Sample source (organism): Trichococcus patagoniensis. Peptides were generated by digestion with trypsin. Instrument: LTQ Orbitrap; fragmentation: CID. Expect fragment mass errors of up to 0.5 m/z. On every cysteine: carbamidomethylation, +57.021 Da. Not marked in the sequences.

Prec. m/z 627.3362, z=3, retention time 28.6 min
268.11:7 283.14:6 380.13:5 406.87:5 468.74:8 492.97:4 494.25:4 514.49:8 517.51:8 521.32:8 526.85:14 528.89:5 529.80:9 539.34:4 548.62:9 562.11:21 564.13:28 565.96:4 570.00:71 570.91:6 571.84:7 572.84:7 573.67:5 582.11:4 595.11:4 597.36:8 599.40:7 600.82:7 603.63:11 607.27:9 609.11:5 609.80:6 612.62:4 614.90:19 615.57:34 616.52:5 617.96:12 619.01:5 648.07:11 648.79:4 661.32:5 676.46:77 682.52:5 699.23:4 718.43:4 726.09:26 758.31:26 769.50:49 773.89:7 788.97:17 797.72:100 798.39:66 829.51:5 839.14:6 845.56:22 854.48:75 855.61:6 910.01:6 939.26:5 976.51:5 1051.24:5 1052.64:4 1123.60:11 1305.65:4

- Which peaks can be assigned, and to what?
  y11^2 at 648.07, y12^2 at 676.46, y13^2 at 726.09, y14^2 at 769.50, y15^2 at 797.72, y16^2 at 854.48, y16^3 at 570.00, b9 at 829.51, b16^2 at 839.14, y15-H2O^2 at 788.97, y16-H2O^2 at 845.56, y16-H2O^3 at 564.13, b3-H2O at 268.11

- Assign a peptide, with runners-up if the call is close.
  ATIGSVGNEQHELINIGK (0.99)